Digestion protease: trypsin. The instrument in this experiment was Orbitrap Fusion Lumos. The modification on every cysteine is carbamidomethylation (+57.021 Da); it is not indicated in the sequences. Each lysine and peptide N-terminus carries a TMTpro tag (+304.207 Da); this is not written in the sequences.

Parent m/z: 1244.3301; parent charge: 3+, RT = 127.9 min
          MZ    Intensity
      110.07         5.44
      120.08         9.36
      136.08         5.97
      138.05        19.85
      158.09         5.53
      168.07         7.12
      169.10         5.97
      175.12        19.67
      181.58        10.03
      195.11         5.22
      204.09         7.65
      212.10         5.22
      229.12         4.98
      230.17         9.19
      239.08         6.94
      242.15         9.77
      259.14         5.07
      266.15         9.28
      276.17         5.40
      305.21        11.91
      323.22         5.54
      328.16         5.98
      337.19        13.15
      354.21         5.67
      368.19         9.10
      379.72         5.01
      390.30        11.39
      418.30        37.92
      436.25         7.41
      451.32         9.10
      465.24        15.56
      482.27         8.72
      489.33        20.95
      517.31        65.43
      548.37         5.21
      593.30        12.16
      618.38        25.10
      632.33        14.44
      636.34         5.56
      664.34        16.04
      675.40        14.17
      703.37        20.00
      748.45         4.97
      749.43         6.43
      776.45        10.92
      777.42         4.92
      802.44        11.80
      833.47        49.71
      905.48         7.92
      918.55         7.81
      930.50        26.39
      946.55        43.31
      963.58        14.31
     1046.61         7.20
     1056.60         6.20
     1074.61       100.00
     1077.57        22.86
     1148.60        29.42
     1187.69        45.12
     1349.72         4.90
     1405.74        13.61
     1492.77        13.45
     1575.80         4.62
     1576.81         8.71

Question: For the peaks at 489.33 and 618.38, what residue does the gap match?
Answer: The gap amounts to 129.05; the matching residue is glutamate (E) at residue mass 129.04.

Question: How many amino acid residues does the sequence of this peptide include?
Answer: Length: 34 residues.

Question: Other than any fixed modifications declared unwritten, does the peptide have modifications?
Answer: Affirmative: oxidation on M19.

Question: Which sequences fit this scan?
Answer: LAEGTGLQIPPAAQQALQM(+15.99)SGSLAFGAVADLQTR, probability 99%

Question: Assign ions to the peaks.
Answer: 120.08 = imm F; 158.09 = y1-NH3; 169.10 = internal-PA; 175.12 = y1; 195.11 = internal-PP; 229.12 = internal-DL; 242.15 = internal-LQ; 259.14 = y2-NH3; 266.15 = internal-PPA; 276.17 = y2; 305.21 = whole tag; 328.16 = internal-AQQ; 337.19 = internal-PPAA; 368.19 = internal-PAAQ; 390.30 = a1; 418.30 = b1; 465.24 = internal-PPAAQ; 489.33 = b2; 517.31 = y4; 593.30 = internal-PPAAQQ; 618.38 = b3; 632.33 = y5; 675.40 = b4; 703.37 = y6; 748.45 = a5; 776.45 = b5; 802.44 = y7; 833.47 = b6; 918.55 = a7; 930.50 = y9; 946.55 = b7; 1046.61 = a8; 1056.60 = b8-H2O; 1074.61 = b8; 1077.57 = y10; 1148.60 = y11; 1187.69 = b9; 1405.74 = y14; 1492.77 = y15; 1575.80 = y16-CH4SO; 1576.81 = y16-CH4SO M+1

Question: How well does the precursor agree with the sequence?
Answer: The mass error is 0.0 ppm, as the calculated m/z is 1244.3301.